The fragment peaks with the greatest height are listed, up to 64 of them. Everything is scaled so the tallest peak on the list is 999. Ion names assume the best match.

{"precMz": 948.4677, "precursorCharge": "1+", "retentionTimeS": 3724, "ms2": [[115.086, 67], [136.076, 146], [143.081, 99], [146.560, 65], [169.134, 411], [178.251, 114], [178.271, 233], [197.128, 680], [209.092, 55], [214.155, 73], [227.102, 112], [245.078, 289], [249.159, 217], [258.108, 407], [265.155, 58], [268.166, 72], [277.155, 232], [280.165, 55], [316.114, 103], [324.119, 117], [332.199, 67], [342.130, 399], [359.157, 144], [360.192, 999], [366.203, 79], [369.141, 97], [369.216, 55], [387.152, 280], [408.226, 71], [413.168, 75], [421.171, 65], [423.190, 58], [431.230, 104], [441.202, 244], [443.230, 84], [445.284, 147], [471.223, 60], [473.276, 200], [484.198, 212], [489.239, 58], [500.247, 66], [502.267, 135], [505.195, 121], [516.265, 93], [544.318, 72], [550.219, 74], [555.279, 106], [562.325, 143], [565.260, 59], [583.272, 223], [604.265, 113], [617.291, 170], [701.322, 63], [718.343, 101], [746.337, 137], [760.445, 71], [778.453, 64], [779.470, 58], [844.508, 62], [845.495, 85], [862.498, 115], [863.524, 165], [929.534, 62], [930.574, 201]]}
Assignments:
y3	366.203
y5	562.325
b2	143.081
b3	258.108
b4	387.152
b6	583.272
b7	746.337
b4-H2O	369.141
b6-H2O	565.260
a2	115.086
a4	359.157
a6	555.279
a7	718.343
int ADE	316.114
int DEP-H2O	324.119
int DEP	342.130
int PVY	360.192
int ADEP	413.168
int DEPV	441.202
int PVYI	473.276
int EPVY	489.239
immonium Y	136.076
Interpretation: AADEPVYIA
Conf.: 99%
Also possible: none close
Mods: none
Chemical formula: C43H65N9O15
Calculated mass: 947.4600 Da
Precursor mass error: +0.4 ppm
Bonds covered: 5 of 8
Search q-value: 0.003
Organism: Homo sapiens
Measured neutral mass: 947.460 Da
Residues whose order the peaks leave open: P5-V6, I8-A9

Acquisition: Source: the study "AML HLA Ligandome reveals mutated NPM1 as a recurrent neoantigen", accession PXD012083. The sample analysed here came from Homo sapiens. Recorded for this sample: clinical group: acute myeloid leukemia; extract: HLA-bound peptides (immunoprecipitation). There was no protease digestion in this experiment. Note that fragmentation was by HCD.